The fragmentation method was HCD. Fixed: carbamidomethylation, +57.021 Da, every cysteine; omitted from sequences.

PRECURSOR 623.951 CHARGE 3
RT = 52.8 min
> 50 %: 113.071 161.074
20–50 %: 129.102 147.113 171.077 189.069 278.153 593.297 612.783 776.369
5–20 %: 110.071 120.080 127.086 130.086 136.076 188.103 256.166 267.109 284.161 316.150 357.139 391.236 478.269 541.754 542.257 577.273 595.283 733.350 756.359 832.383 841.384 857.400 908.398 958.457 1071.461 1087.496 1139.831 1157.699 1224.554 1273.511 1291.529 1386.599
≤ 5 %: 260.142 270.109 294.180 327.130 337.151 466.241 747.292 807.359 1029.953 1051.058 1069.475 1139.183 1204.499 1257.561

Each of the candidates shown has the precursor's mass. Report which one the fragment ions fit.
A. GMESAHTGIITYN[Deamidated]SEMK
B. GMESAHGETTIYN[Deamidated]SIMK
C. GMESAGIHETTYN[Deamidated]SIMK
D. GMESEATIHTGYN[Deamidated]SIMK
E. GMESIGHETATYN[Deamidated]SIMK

C (GMESAGIHETTYN[Deamidated]SIMK). How many b and y ions match? 5 for A, 9 for B, 14 for C, 9 for D and 10 for E.

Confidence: 0.99
Explained peaks: immonium H 110.071, y1-H2O+ 129.102, y1-NH3+ 130.086, immonium Y 136.076, y1+ 147.113, a2+ 161.074, b2+ 189.069, y2-H2O+ 260.142, internal HE 267.109, y2+ 278.153, internal N[Deamidated]SI 316.150, y3+ 391.236, y4+ 478.269, y5+ 593.297, y10++ 612.783, y13++ 733.350, y6+ 756.359, y15-H2O++ 832.383, y15++ 841.384, y7+ 857.400, y8+ 958.457, y9-H2O+ 1069.475, y9+ 1087.496, y10+ 1224.554